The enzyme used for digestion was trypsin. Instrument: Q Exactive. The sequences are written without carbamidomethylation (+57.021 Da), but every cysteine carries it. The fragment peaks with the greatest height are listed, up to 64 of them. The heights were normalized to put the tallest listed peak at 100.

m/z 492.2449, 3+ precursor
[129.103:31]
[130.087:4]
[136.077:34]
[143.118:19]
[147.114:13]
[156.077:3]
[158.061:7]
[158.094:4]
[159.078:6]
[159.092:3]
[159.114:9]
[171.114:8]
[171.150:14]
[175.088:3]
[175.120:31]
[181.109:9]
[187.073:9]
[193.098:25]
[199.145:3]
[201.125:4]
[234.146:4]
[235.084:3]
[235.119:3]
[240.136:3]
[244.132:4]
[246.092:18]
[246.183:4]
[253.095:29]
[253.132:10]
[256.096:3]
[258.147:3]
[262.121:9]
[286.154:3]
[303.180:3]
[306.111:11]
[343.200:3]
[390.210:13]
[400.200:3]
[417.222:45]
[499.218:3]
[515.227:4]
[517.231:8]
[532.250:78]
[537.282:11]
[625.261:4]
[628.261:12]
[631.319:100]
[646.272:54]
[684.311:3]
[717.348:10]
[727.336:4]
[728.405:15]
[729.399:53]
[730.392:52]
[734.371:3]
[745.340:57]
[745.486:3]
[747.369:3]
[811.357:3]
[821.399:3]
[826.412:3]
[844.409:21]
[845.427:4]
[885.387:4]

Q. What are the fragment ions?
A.
ion	m/z
y1+ +R	175.120
y2+ +Q	303.180
y3+ +N	417.222
y4+ +D	532.250
y5+ +V	631.319
y6+ +V	730.392
b2+ +KD	244.132
b5+ +GSE	517.231
b6+ +E	646.272
b7+ +V	745.340
b8+ +V	844.409
y1-NH3+	158.094
y2-NH3+	286.154
y3-NH3+	400.200
y4-NH3+	515.227
b5-H2O+	499.218
b6-H2O+	628.261
b7-H2O+	727.336
a7+	717.348
internal VV-CO	171.150
internal VV	199.145

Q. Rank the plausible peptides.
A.
1. KDGSEEVVVDNQR - very high, 99%